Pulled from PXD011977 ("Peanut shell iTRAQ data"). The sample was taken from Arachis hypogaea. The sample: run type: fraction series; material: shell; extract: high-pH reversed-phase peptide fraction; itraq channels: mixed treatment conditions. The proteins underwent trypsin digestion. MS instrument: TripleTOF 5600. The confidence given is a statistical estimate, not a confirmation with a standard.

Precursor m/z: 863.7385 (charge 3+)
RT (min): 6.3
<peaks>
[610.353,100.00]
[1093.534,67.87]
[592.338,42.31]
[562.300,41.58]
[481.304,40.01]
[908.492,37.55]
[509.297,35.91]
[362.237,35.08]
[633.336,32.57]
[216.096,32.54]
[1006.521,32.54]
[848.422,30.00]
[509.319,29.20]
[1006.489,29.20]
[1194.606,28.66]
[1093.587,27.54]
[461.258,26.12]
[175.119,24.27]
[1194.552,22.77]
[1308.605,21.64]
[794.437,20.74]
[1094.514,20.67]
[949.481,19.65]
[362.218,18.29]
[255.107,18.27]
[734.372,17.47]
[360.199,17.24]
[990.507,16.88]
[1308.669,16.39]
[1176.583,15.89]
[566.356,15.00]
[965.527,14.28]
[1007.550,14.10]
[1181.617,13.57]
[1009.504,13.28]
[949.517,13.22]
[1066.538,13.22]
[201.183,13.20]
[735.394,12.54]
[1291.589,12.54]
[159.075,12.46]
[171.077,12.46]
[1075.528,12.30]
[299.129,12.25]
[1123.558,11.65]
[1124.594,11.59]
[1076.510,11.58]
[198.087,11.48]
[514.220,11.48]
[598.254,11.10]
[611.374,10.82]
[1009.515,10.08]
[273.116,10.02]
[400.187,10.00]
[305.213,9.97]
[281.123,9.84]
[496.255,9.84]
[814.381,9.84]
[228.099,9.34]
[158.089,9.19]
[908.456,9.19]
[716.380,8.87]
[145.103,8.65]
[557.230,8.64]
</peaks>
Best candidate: (+304.21)-GFTPSNTGGGTNTSGTNTATTNAR
Probability: 0.99
Formula: C97[13C]7H169N34[15N]O42
Error: -16.7 ppm
Bond coverage: 19 of 23
Neutral mass: 2588.194 Da
Interpreted peaks: 175.12: y1; 360.20: y3; 562.30: y5; 633.34: y6; 734.37: y7; 848.42: y8; 949.48: y9; 1006.49: y10; 1093.53: y11; 1194.55: y12; 1308.61: y13; 362.24: b1; 509.30: b2; 610.35: b3; 794.44: b5; 908.49: b6; 1009.52: b7; 1066.54: b8; 1123.56: b9; 716.38: y7-H2O; 1075.53: y11-H2O; 1076.51: y11-NH3; 1176.58: y12-H2O; 1291.59: y13-NH3; 592.34: b3-H2O; 481.30: a2; 159.08: internal TG; 198.09: internal NT-H2O; 216.10: internal NT; 305.21: cleaved tag